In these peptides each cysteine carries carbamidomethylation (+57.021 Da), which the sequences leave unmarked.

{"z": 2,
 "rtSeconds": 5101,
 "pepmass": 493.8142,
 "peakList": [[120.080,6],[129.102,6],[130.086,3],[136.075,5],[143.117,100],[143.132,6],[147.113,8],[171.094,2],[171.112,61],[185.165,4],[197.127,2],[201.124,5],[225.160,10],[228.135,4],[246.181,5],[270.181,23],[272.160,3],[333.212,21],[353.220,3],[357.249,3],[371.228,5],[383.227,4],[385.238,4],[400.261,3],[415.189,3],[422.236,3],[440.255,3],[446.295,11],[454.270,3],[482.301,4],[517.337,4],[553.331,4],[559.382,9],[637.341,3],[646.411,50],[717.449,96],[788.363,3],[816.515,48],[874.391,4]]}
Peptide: GLVASLISVK (99%)
Elemental formula: C45H83N11O13 | Calculated monoisotopic mass: 985.6172 Da | Share of listed intensity explained: 84% | Bonds covered: 8 of 9 | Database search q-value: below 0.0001 | Organism: Cricetulus griseus | Measured neutral mass: 985.614 Da
Fragment assignments:
ion	m/z
y1	147.11
y2	246.18
y3	333.21
y4	446.30
y5	559.38
y6	646.41
y7	717.45
y8	816.52
b2	171.11
b3	270.18
y1-H2O	129.10
y1-NH3	130.09
a2	143.12
SL internal	201.12
ASL internal	272.16
LVAS internal	371.23

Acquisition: Sample: Cricetulus griseus. Recorded for this sample: strain: CHO-K1 (monoclonal antibody producing); material: cells; medium: SFM-II; treatment: temperature shift to 31 °C. Proteolysis was carried out with trypsin. Spectra were recorded on Orbitrap Eclipse using HCD fragmentation.